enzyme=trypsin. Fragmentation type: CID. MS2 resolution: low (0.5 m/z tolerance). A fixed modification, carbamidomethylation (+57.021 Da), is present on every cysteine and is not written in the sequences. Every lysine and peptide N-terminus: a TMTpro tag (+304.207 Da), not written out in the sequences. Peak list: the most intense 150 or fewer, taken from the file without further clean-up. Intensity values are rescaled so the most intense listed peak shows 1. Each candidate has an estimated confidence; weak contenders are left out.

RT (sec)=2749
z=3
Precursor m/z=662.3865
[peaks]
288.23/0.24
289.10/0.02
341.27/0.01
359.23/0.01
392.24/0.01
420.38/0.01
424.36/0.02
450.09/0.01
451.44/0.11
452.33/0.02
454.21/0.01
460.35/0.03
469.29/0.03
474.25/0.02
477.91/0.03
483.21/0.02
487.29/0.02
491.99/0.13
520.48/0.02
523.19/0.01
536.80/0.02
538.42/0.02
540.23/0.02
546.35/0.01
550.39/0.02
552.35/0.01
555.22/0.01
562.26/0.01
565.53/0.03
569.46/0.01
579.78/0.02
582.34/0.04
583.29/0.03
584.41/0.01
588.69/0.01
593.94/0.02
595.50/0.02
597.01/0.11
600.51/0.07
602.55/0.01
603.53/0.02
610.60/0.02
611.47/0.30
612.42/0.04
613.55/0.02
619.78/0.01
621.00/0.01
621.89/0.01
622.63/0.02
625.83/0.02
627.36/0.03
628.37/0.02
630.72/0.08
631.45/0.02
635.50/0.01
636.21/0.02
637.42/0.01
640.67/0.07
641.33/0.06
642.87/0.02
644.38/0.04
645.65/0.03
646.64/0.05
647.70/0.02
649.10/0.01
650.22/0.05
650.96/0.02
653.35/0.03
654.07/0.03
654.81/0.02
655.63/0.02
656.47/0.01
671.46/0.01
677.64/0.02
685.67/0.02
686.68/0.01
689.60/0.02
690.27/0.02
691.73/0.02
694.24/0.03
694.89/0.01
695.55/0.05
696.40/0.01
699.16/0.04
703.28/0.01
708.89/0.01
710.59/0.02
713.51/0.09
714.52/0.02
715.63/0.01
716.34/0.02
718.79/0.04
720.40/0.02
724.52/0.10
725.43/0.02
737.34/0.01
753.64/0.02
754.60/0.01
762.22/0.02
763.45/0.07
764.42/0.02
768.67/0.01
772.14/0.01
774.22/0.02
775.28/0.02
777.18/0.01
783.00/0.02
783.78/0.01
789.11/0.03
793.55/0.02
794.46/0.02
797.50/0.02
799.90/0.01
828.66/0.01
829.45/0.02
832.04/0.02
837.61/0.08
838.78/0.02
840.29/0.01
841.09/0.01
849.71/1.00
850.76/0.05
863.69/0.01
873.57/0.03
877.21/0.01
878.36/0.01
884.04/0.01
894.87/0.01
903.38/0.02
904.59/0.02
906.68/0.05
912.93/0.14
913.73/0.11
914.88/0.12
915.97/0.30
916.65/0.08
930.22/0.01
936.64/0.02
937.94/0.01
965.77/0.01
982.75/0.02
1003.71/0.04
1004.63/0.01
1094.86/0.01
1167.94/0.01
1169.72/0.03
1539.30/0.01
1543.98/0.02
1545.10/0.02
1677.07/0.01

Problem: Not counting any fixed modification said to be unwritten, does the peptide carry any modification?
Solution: No, nothing to report.

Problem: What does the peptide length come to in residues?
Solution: 13 residues.

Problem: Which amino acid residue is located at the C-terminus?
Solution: That is arginine (R).

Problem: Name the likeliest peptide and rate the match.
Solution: SASKPIGFEGDLR
How sure: confident
Alternative assignments: none found

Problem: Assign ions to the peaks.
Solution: 288.23 [y2], 460.35 [y4], 491.99 [b4++], 597.01 [b6++], 699.16 [b8++], 763.45 [b9++], 793.55 [y7], 797.50 [y12++], 849.71 [b11++], 1003.71 [y9], 1004.63 [y9 M+1]

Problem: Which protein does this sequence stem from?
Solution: Actin-related protein 8 (ACTR8, Q9H981), residues 444 to 456.

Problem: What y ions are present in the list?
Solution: y2, y4, y7, y9 and y12.